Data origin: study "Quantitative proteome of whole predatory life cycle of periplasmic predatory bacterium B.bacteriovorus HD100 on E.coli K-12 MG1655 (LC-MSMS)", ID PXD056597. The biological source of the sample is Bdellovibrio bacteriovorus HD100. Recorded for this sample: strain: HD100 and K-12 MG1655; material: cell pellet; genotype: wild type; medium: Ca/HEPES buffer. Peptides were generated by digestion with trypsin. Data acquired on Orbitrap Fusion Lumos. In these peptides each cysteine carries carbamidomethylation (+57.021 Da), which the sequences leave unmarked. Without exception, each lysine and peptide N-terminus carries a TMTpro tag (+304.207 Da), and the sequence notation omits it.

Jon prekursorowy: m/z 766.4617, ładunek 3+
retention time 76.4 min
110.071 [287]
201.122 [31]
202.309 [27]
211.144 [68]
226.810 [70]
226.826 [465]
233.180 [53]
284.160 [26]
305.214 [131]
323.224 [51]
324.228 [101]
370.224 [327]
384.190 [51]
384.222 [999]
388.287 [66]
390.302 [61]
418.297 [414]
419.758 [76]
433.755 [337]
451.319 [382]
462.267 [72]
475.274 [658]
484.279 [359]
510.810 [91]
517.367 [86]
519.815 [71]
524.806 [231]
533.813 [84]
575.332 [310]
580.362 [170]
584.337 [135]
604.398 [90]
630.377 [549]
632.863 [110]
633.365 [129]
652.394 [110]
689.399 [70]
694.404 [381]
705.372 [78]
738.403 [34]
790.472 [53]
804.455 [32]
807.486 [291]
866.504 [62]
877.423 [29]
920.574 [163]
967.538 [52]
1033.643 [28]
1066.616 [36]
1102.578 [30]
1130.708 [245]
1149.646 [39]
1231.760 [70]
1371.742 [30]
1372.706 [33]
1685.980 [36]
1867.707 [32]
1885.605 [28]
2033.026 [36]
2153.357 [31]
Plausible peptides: {"IPDHVTVTPIIINEK": "very high, 99%"}
Mods: only the fixed ones
Formula: C93[13C]14H179N21[15N]4O29
Error: -0.8 ppm
Explained intensity: 75%
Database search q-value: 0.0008
From protein: Uncharacterized protein (Bd1937, Q6MLR9)
Location: 493-507
Neutral mass: 2296.363 Da
Residues whose order the peaks leave open: P2-D3
Peaks accounted for: 110.071: imm H, 201.122: int(VT), 211.144: int(PI), 305.214: whole tag, 324.228: int(PII), 384.222: b4 2+, 390.302: a1, 418.297: b1, 433.755: b5 2+, 451.319: y1, 475.274: b6-H2O 2+, 484.279: b6 2+, 524.806: b7-H2O 2+, 533.813: b7 2+, 575.332: b8-H2O 2+, 580.362: y2, 584.337: b8 2+, 630.377: b3, 632.863: b9 2+, 633.365: b9 2+ 13C, 689.399: b10 2+, 694.404: y3, 807.486: y4, 866.504: b5, 920.574: y5, 1066.616: b7, 1130.708: y7, 1149.646: b8-H2O, 1231.760: y8